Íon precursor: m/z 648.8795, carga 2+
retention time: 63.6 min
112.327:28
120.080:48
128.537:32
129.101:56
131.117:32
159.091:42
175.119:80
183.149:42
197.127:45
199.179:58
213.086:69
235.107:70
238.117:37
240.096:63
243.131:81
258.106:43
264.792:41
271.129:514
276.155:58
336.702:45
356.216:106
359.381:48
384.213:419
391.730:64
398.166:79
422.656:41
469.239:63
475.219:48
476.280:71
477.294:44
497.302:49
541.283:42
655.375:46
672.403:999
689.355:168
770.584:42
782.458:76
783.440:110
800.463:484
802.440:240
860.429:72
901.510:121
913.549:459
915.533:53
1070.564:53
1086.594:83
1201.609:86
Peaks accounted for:
* 175.12 = y(1)
* 197.13 = internal PV
* 243.13 = a(2)
* 271.13 = b(2)
* 336.70 = y(6)++
* 356.22 = a(3)
* 384.21 = b(3)
* 391.73 = y(7)-H2O++
* 476.28 = y(4)
* 497.30 = b(4)
* 655.38 = y(6)-NH3
* 672.40 = y(6)
* 782.46 = y(7)-H2O
* 783.44 = y(7)-NH3
* 800.46 = y(7)
* 913.55 = y(8)
Sequence: [+27.9949]-ELLLQPVTISR (confidence 90%)
Modifications: formylation on the N-terminus; Elemental formula: C58H101N15O18; Monoisotopic mass: 1295.7449 Da; Share of listed intensity explained: 65%; Bond coverage: 6 of 10; Protein: Actin-related protein 2/3 complex subunit 4 (Arpc4, P59999); Position in protein: 45-55; Stretches of unproven order: E1-L2, P6-V7, T8-S10

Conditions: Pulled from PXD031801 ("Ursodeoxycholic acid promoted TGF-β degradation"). The sample was taken from Mus musculus. Enzyme: trypsin. For these measurements the instrument was Orbitrap Fusion Lumos and fragmentation was done by HCD.